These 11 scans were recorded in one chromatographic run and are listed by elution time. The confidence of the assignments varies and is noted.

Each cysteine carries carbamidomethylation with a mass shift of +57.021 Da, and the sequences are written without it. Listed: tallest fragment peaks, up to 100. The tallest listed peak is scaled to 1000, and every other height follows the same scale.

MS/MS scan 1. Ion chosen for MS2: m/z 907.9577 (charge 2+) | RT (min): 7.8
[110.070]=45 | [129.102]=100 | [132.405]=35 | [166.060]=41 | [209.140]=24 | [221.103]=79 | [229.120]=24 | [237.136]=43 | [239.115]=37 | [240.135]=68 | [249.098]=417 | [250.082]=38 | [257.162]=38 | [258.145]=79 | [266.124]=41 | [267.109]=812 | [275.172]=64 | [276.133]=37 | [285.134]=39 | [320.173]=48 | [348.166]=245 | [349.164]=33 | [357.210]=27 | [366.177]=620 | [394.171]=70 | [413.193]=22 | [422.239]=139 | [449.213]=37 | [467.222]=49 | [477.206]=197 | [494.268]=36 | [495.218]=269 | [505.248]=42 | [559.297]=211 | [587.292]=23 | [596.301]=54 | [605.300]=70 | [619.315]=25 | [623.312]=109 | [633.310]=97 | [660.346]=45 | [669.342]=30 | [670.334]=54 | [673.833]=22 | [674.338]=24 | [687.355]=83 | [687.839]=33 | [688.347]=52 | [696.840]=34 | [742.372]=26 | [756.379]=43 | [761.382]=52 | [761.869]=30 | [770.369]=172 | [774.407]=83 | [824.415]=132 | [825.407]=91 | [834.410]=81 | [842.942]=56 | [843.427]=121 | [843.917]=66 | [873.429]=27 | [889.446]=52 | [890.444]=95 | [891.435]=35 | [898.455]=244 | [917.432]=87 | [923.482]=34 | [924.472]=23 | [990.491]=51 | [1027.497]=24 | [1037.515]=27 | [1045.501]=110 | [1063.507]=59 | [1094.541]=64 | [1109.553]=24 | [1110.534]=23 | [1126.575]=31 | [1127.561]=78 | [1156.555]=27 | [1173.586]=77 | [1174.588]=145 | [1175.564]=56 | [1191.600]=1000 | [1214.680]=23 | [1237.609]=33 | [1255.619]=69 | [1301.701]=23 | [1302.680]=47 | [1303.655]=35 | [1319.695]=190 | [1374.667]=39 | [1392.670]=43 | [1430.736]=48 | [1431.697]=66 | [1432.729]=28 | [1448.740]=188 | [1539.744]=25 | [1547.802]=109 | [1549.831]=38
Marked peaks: immonium H 110.070 | y1-H2O 129.102 | int HV-CO 209.140 | int VE 229.120 | int HV 237.136 | a2 239.115 | b2-H2O 249.098 | y2-H2O 257.162 | y2-NH3 258.145 | int HQ 266.124 | b2 267.109 | y2 275.172 | int FQ 276.133 | int HF 285.134 | b3-H2O 348.166 | int VEK 357.210 | b3 366.177 | int QHF 413.193 | y3 422.239 | a4 467.222 | b4-H2O 477.206 | int HVEK 494.268 | b4 495.218 | int PGNVH 505.248 | y4 559.297 | y10²⁺ 596.301 | b5-H2O 605.300 | b11-H2O²⁺ 619.315 | b5 623.312 | int PGNVHQ 633.310 | y11²⁺ 660.346 | y5-NH3 670.334 | y5 687.355 | b12-H2O²⁺ 687.839 | b12-H2O²⁺ M+1 688.347 | b12²⁺ 696.840 | b13-H2O²⁺ 761.382 | b13-NH3²⁺ 761.869 | b13²⁺ 770.369 | y13²⁺ 774.407 | y6 824.415 | b14-H2O²⁺ 825.407 | b14²⁺ 834.410 | y14²⁺ 842.942 | b8-H2O 873.429 | b8 891.435 | p-H2O²⁺ 898.455 | y7 923.482 | b9 990.491 | y8 1037.515 | y9 1094.541 | b10-H2O 1109.553 | b10-NH3 1110.534 | b10 1127.561 | y10-NH3 1174.588 | y10 1191.600 | b11-H2O 1237.609 | b11 1255.619 | y11-NH3 1302.680 | y11 1319.695 | b12-H2O 1374.667 | b12 1392.670 | y12-H2O 1430.736 | y12-NH3 1431.697 | y12 1448.740 | b13 1539.744 | y13 1547.802
Suggested sequence: EHVEKPGNVHQHFQK picked at isotope +1
Estimated confidence: high, 99%
Calculated mass: 1812.9020 Da
Intensity explained: 83%

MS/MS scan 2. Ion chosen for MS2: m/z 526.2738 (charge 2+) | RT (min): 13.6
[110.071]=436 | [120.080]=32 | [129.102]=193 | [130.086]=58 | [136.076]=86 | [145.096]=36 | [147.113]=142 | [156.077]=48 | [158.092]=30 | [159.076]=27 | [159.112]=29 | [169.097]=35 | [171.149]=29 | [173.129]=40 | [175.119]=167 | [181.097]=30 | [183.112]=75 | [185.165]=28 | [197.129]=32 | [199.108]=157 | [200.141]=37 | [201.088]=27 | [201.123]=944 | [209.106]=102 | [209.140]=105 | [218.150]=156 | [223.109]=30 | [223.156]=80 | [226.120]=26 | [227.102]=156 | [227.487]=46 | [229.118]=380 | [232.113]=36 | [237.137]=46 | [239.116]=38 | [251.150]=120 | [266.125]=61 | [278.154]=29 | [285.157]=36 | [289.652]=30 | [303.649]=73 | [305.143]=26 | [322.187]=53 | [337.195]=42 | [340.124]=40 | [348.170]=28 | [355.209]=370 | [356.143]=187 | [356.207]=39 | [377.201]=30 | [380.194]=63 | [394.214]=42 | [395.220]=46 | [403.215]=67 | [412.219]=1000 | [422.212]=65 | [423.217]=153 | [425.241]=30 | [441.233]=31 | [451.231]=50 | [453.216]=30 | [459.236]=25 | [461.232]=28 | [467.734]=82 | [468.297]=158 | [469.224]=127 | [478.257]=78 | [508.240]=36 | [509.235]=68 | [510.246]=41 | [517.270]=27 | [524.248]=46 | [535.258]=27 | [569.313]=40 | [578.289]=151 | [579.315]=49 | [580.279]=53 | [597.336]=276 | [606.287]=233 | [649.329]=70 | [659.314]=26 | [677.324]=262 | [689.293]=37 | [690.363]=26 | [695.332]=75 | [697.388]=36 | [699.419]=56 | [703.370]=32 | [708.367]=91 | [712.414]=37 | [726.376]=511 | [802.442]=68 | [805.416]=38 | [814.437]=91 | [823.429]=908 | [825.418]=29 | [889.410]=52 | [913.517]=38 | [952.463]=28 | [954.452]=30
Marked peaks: immonium H 110.071 | y1-H2O 129.102 | y1-NH3 130.086 | y1 147.113 | int EP-CO 199.108 | y2-H2O 200.141 | a2 201.123 | y2 218.150 | int IH-CO 223.156 | int EP 227.102 | b2 229.118 | int IH 251.150 | int IHA 322.187 | y3-H2O 337.195 | y3 355.209 | int EPE 356.143 | int EIH 380.194 | y7-H2O²⁺ 403.215 | y7²⁺ 412.219 | int EIHA 451.231 | b8²⁺ 453.216 | y8-H2O²⁺ 467.734 | y4 468.297 | int EEIH 509.235 | p-H2O²⁺ 517.270 | y5 597.336 | int PEEIH 606.287 | int PEEIHA 677.324 | y6-H2O 708.367 | y6 726.376 | y7-H2O 805.416 | y7 823.429 | y8 952.463
Suggested sequence: VEPEEIHAK
Estimated confidence: high, 99%
Calculated mass: 1050.5346 Da
Precursor mass error: -1.5 ppm
Intensity explained: 69%

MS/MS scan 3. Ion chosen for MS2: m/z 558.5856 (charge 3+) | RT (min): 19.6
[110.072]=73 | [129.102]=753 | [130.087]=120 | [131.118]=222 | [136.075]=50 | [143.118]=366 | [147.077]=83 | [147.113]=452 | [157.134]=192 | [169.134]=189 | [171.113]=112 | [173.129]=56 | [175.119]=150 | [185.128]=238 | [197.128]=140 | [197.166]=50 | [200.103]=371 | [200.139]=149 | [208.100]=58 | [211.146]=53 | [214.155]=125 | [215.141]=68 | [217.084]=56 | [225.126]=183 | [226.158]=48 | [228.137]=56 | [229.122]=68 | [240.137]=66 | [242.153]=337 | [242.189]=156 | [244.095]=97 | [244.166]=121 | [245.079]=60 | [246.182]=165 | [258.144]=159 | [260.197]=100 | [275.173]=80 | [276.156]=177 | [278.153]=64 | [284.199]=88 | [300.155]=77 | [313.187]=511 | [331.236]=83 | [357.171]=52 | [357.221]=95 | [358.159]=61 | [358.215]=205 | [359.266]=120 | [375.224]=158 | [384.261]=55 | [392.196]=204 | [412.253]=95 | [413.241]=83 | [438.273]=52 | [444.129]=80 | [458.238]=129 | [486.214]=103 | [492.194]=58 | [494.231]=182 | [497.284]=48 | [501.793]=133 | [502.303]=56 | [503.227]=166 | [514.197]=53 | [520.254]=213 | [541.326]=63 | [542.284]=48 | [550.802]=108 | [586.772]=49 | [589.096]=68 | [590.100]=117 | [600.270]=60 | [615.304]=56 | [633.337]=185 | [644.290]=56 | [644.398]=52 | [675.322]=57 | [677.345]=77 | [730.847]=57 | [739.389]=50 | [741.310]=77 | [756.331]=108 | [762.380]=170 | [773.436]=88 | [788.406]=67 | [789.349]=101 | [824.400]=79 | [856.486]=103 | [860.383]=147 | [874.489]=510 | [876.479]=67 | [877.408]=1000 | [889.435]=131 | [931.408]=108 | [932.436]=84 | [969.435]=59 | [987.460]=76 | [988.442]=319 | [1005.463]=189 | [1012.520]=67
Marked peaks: immonium H 110.072 | y1-H2O 129.102 | y1-NH3 130.087 | a2 143.118 | y1 147.113 | b2 171.113 | y2-H2O 200.139 | a3 244.166 | y3-NH3 258.144 | y3 275.173 | y11²⁺ 586.772 | y12²⁺ 644.290 | y10 1012.520
Suggested sequence: GITDDCGSEHLVDGAK
Estimated confidence: medium, 80%
Other contenders: anything else (very low, 20%)

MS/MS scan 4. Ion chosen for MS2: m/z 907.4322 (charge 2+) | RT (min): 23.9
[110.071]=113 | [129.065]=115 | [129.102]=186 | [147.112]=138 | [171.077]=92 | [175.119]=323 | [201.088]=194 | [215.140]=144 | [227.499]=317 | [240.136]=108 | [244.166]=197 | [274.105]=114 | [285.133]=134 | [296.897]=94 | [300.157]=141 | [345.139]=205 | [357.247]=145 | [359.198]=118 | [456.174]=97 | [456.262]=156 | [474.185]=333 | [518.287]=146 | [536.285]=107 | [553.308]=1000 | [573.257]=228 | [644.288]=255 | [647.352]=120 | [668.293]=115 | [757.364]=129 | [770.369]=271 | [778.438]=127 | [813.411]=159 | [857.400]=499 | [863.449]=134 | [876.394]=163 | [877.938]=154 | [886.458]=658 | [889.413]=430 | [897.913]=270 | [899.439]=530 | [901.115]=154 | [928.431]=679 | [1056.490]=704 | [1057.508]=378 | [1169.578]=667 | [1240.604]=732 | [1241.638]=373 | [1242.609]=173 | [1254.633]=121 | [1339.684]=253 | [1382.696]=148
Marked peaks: y1 175.119 | int EA 201.088 | b3 274.105 | int AEV 300.157 | b4 345.139 | y3 359.198 | b5-H2O 456.174 | y4 456.262 | b5 474.185 | y5-NH3 536.285 | y5 553.308 | b6 573.257 | b7 644.288 | b8 757.364 | y7 770.369 | y8 857.400 | p-H2O²⁺ 897.913 | y9 928.431 | y10 1056.490 | y11 1169.578 | y12 1240.604 | y13 1339.684
Suggested sequence: SGEAEVALQASGCPPPSR picked at isotope +1
Estimated confidence: high, 99%
Calculated mass: 1811.8472 Da
Intensity explained: 56%

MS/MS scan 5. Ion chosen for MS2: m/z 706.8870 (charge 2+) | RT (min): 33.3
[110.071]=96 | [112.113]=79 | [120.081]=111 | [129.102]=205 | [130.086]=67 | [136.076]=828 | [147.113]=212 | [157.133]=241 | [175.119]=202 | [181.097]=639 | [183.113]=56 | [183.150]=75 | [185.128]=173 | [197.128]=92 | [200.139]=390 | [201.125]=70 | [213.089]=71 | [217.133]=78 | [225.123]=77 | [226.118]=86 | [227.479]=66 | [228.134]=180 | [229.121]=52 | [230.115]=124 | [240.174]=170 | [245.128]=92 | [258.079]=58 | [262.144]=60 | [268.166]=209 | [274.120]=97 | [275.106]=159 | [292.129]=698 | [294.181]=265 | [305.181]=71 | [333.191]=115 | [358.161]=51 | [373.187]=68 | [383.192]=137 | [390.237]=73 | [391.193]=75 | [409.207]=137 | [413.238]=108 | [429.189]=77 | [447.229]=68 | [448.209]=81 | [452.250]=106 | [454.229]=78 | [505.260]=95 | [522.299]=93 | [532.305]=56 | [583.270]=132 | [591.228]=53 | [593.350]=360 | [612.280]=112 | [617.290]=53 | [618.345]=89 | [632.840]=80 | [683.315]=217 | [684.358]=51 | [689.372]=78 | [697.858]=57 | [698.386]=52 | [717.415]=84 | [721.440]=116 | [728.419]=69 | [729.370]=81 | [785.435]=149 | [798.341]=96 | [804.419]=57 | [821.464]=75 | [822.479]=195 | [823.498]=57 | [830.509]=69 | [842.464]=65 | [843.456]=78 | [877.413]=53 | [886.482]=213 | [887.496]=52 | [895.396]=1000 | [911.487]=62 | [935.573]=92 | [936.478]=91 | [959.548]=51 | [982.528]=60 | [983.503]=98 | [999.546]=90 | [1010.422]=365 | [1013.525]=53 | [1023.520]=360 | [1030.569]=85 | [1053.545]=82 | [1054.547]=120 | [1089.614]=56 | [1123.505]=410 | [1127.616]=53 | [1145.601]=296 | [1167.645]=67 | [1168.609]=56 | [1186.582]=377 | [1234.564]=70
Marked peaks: a1 112.113 | y1-H2O 129.102 | y1-NH3 130.086 | y1 147.113 | a2 240.174 | y2 262.144 | b2 268.166 | b3 383.192 | y3 390.237 | b4 454.229 | y4 505.260 | b5 583.270 | y5 618.345 | y6 717.415 | y7 830.509 | y8 959.548 | b9 1023.520 | y9 1030.569 | y10 1145.601
Suggested sequence: [Delta:H(2)C(2)]-IQDAEIVLDKDK
Estimated confidence: fairly high, 90%
Calculated mass: 1411.7559 Da
Precursor mass error: +2.5 ppm
Intensity explained: 18%

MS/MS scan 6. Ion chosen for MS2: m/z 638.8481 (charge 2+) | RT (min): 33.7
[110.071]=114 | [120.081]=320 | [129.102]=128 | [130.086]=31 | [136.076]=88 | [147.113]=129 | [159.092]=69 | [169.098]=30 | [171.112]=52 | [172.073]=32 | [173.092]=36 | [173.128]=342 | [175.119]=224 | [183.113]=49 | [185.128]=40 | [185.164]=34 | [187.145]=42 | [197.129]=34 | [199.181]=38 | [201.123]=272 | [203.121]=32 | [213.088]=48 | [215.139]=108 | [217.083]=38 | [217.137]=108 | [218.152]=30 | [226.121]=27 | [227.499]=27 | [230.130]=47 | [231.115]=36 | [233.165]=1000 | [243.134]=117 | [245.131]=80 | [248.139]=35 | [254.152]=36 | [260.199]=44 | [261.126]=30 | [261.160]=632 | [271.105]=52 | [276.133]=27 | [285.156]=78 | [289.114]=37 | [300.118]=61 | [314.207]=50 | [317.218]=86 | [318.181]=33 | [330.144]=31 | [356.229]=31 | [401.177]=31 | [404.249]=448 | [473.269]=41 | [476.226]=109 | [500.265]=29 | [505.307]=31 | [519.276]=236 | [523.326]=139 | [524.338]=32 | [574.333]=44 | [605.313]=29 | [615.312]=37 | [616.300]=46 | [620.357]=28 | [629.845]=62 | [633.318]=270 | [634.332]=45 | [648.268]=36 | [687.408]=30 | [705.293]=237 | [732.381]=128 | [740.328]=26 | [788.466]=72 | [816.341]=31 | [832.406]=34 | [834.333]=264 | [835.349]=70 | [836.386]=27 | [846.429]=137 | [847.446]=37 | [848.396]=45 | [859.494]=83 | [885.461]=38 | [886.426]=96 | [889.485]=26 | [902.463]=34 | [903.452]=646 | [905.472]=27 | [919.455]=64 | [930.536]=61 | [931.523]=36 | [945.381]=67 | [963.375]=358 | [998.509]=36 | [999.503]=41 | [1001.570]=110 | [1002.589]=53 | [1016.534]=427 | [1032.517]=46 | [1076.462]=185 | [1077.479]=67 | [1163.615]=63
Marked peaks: immonium F 120.081 | y1-H2O 129.102 | y1-NH3 130.086 | y1 147.113 | int IG 171.112 | int GN 172.073 | a2 233.165 | y2 260.199 | b2 261.160 | int IGN 285.156 | y3 317.218 | int FIG 318.181 | b3-H2O 356.229 | y4 404.249 | y10-NH3²⁺ 500.265 | y5 519.276 | y6-H2O 615.312 | y6-NH3 616.300 | p-H2O²⁺ 629.845 | y6 633.318 | y7 732.381 | y8 846.429 | y9-NH3 886.426 | y9 903.452 | y10 1016.534 | y11 1163.615
Suggested sequence: IFIGNVNN[Deamidated]SGLK
Estimated confidence: high, 99%
Calculated mass: 1275.6823 Da
Precursor mass error: -0.5 ppm
Intensity explained: 50%

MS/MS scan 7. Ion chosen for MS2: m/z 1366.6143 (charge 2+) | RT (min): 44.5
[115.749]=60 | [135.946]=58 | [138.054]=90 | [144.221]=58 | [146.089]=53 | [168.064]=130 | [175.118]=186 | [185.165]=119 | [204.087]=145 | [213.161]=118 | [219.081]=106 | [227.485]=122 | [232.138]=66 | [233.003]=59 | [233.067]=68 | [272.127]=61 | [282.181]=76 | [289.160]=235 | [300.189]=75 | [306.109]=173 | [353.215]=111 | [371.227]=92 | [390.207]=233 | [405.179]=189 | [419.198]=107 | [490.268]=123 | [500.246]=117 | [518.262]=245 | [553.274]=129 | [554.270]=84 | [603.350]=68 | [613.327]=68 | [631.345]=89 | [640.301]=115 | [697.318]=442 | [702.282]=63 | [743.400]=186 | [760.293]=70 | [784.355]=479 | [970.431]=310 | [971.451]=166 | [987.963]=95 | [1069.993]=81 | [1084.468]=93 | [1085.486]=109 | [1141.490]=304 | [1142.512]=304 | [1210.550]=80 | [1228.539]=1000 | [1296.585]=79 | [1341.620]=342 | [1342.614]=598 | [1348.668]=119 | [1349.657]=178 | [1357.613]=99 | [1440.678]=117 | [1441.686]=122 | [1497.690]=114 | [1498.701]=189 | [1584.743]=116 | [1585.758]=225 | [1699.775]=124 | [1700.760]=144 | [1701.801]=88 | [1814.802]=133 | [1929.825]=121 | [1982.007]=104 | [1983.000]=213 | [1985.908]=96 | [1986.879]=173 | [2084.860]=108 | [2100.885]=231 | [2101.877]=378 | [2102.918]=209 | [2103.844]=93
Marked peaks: y1 175.118 | a2 185.165 | b2 213.161 | int AM[Oxidation] 219.081 | y2 232.138 | b3-H2O 282.181 | y3 289.160 | b3 300.189 | int SAM[Oxidation] 306.109 | b4-H2O 353.215 | b4 371.227 | y4 390.207 | a5 490.268 | b5-H2O 500.246 | b5 518.262 | y5 553.274 | a6 603.350 | b6-H2O 613.327 | b6 631.345 | y6 640.301 | y7 697.318 | y8 784.355 | y9 970.431 | y10 1084.468 | y11 1141.490 | y12 1228.539 | y13 1341.620 | y13 M+1 1342.614 | p-NH3²⁺ 1357.613 | y14 1440.678 | y14 M+1 1441.686 | y15 1497.690 | y15 M+1 1498.701 | y16 1584.743 | y16 M+1 1585.758 | y17 1699.775 | y18 1814.802 | y19 1929.825 | y20 1986.879 | y21 2100.885 | y21 M+1 2101.877
Suggested sequence: VLSAM[Oxidation]INGN[Deamidated]DDSGVISGNWSGSYTGGR picked at isotope +1
Estimated confidence: low, 50%
Other contenders: VLSAM[Oxidation]IN[Deamidated]GNDDSGVISGNWSGSYTGGR picked at isotope +1 (low, 40%)

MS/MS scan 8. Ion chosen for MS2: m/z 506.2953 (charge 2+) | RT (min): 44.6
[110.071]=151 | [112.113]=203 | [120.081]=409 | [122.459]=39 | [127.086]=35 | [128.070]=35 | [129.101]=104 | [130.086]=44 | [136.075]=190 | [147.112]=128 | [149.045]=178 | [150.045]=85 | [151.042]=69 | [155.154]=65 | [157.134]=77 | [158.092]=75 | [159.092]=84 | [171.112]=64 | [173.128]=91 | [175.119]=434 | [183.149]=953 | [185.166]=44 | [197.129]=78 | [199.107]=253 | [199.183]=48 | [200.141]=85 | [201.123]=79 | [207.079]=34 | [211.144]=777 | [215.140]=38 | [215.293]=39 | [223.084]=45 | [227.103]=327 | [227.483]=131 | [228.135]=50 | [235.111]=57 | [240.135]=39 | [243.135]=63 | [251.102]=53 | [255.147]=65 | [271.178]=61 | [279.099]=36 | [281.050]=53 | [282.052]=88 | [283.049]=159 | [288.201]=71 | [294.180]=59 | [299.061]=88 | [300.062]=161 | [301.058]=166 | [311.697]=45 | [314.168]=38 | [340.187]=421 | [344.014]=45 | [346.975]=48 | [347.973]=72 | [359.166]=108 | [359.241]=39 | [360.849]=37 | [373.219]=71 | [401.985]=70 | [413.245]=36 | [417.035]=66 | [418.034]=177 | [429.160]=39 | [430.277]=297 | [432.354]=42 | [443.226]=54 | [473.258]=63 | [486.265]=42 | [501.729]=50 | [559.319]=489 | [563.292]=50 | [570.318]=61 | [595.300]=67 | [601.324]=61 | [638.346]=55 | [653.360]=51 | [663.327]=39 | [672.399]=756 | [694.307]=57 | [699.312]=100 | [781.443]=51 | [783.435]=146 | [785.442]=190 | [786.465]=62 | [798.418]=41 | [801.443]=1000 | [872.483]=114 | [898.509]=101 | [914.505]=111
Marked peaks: a1 112.113 | y1-NH3 158.092 | y1 175.119 | a2 183.149 | b2 211.144 | int EL-CO 215.140 | int EL 243.135 | y2-NH3 271.178 | y2 288.201 | int AEL 314.168 | b3 340.187 | y3 359.241 | y4-NH3 413.245 | y4 430.277 | y5 559.319 | y6 672.399 | y7-H2O 783.435 | y7 801.443 | y8 872.483
Suggested sequence: [Delta:H(2)C(2)]-LAELEAALR
Estimated confidence: fairly high, 85%
Other contenders: anything else (very low, 15%)
Calculated mass: 1010.5760 Da
Precursor mass error: +0.0 ppm
Intensity explained: 49%

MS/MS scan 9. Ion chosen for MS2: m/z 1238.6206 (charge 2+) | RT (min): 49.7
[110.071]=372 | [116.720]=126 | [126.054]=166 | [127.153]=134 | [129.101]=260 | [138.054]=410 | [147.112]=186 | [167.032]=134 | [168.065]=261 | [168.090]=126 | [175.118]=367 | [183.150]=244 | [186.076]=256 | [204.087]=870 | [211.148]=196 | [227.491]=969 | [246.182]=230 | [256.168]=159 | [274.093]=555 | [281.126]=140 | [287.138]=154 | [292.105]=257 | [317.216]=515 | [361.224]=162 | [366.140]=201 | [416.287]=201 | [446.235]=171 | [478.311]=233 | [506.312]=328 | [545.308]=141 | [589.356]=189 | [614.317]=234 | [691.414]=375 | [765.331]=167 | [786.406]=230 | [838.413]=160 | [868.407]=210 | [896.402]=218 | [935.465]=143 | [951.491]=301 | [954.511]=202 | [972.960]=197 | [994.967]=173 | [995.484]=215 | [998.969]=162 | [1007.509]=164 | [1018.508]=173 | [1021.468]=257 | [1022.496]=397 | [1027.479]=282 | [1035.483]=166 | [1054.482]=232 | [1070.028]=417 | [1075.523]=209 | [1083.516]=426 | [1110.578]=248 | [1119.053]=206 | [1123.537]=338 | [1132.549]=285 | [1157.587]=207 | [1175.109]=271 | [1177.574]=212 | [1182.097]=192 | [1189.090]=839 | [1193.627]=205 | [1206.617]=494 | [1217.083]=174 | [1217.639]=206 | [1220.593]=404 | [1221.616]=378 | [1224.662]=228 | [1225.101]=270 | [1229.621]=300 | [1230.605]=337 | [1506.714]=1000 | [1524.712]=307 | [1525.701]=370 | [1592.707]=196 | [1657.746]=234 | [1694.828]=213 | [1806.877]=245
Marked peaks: immonium H 110.071 | y1-H2O 129.101 | y1 147.112 | y2 246.182 | b3 256.168 | y3 317.216 | y4 416.287 | a5 478.311 | b5 506.312 | y7 691.414 | b8 838.413 | b9 951.491 | y19²⁺ 1054.482 | y22²⁺ 1189.090 | y11 1193.627 | p-H2O²⁺ 1229.621 | y14 1525.701
Suggested sequence: VVGIHM[Oxidation]QGIGCDEMLQ[Deamidated]GFAVAVK
Estimated confidence: medium, 65%
Other contenders: VVGIHM[Oxidation]QGIGCDEMLQGFAVAVK picked at isotope +1 (very low, 15%); VVGIHM[Oxidation]Q[Deamidated]GIGCDEMLQGFAVAVK (very low, 10%)
Deamidation and a 13C precursor both add about 1 Da.

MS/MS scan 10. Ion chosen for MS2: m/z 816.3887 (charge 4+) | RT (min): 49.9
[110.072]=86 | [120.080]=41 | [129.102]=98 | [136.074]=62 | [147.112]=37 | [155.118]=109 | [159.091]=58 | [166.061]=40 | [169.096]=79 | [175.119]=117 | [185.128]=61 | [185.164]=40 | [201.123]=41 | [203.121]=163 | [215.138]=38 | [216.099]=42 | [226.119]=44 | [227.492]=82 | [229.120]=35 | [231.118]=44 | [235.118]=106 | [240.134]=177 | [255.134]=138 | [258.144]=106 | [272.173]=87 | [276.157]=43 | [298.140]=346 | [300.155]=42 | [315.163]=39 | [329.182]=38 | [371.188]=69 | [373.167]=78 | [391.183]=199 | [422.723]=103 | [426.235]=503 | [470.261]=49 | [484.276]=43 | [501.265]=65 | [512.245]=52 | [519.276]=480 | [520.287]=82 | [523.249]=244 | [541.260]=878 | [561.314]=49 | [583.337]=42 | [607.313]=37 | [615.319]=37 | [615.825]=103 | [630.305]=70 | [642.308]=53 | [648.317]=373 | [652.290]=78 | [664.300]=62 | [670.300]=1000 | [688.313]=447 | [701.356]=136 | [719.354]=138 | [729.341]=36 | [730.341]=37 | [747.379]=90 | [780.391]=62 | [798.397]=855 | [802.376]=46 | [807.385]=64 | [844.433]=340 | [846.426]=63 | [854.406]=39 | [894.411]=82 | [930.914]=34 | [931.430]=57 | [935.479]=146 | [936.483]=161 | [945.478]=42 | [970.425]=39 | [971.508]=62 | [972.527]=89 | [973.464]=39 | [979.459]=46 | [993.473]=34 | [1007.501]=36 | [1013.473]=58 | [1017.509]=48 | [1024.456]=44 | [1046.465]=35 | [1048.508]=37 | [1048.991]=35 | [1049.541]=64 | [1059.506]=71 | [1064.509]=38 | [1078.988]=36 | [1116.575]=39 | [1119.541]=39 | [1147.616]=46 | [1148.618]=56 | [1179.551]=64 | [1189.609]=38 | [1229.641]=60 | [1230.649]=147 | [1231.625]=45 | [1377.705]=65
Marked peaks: immonium H 110.072 | y1 175.119 | a2 203.121 | b2 231.118 | y7²⁺ 422.723 | y4 561.314 | y6-NH3 730.341 | y6 747.379 | y7 844.433 | b8 894.411 | b17²⁺ 930.914 | y8 945.478 | b9 1007.501 | y18-NH3²⁺ 1013.473 | y9 1059.506 | y19²⁺ 1078.988 | y20-H2O²⁺ 1119.541
Suggested sequence: VMPHTEAQIVNTETGTLTELNTPGELCIR plus a calcium ion in place of two protons (+37.947 Da), site not determined
Estimated confidence: low, 40%
Other contenders: anything else (low, 60%)

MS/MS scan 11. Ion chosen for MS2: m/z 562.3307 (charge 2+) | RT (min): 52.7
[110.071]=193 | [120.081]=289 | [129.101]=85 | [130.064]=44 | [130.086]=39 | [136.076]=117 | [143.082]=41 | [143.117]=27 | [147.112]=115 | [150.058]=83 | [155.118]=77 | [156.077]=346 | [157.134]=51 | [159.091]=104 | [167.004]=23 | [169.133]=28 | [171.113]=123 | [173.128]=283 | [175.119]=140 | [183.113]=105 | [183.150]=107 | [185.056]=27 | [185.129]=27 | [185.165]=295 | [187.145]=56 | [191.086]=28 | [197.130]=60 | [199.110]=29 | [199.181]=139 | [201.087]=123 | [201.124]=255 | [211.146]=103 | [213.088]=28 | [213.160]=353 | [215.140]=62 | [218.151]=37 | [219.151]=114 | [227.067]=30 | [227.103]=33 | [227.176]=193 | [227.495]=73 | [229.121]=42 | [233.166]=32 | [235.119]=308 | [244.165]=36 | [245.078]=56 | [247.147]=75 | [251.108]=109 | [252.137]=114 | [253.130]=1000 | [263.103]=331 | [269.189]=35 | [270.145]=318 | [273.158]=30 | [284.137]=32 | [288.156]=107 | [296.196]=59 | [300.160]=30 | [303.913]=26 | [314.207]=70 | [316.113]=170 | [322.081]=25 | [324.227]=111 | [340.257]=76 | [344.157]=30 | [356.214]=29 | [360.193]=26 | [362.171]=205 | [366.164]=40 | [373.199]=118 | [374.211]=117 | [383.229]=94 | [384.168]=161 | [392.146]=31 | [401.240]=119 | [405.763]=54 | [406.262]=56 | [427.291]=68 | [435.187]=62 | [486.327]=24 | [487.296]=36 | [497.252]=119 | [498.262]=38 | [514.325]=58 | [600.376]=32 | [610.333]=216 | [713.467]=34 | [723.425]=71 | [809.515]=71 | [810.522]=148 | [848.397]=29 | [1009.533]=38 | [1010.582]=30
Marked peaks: immonium H 110.071 | y1 156.077 | a2 173.128 | b2-H2O 183.113 | b2 201.124 | y2-H2O 235.119 | y2 253.130 | b3-H2O 270.145 | b3 288.156 | int SLI-H2O 296.196 | int SLI 314.207 | int LII 340.257 | b4-H2O 383.229 | y3 384.168 | b4 401.240 | int SLII 427.291 | a5 486.327 | y4 497.252 | b5 514.325 | y5 610.333 | y6 723.425 | y9 1010.582
Suggested sequence: LSSLIIIMPH
Estimated confidence: high, 99%
Calculated mass: 1122.6471 Da
Precursor mass error: -0.2 ppm
Intensity explained: 42%

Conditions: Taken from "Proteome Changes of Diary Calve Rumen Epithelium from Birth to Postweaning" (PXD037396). The sample was obtained from Bos taurus. The peptides come from proteins digested with trypsin. Data were collected with HCD fragmentation on Q Exactive HF.